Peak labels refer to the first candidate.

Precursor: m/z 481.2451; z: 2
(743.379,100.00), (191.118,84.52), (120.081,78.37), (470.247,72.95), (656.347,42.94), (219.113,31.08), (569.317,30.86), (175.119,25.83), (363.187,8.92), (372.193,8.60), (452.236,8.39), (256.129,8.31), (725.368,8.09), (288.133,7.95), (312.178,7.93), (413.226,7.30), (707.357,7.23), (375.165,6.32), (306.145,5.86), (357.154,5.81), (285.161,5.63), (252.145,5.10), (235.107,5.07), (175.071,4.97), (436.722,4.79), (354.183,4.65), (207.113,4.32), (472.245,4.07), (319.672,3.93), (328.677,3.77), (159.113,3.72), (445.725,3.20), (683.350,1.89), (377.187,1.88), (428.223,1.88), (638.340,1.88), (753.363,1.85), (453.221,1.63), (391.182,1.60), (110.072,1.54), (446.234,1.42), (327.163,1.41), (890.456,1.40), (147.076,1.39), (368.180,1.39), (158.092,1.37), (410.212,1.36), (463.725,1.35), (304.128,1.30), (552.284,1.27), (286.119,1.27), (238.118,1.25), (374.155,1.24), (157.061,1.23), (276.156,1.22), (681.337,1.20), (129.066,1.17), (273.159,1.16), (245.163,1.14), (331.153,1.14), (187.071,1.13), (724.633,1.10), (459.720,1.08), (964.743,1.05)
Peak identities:
  175.119 y1 +R
  312.178 y2 +H
  413.226 y3 +T
  470.247 y4 +G
  569.317 y5 +V
  285.161 y5^2+
  656.347 y6 +S
  328.677 y6^2+
  743.379 y7 +S
  372.193 y7^2+
  445.725 y8^2+ +F
  219.113 b2 +AF
  306.145 b3 +S
  158.092 y1-NH3
  452.236 y4-H2O
  453.221 y4-NH3
  552.284 y5-NH3
  276.156 y5-H2O^2+
  638.340 y6-H2O
  319.672 y6-H2O^2+
  725.368 y7-H2O
  363.187 y7-H2O^2+
  436.722 y8-H2O^2+
  288.133 b3-H2O
  375.165 b4-H2O
  191.118 a2
  472.245 parent-H2O^2+
  147.076 int(SS-CO)
  157.061 int(SS-H2O)
  175.071 int(SS)
  207.113 int(FS-CO)
  235.107 int(FS)
  110.072 H immonium
  120.081 F immonium
Peptide matches:
#1 AFSSVGTHR: 99%
Mass error: -2.2 ppm
Protein: Ceramide transfer protein (CERT1, Q9Y5P4)
Observed mass: 960.476 Da
Residues whose order the peaks leave open: none

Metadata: Sample: Homo sapiens. The method of fragmentation was HCD.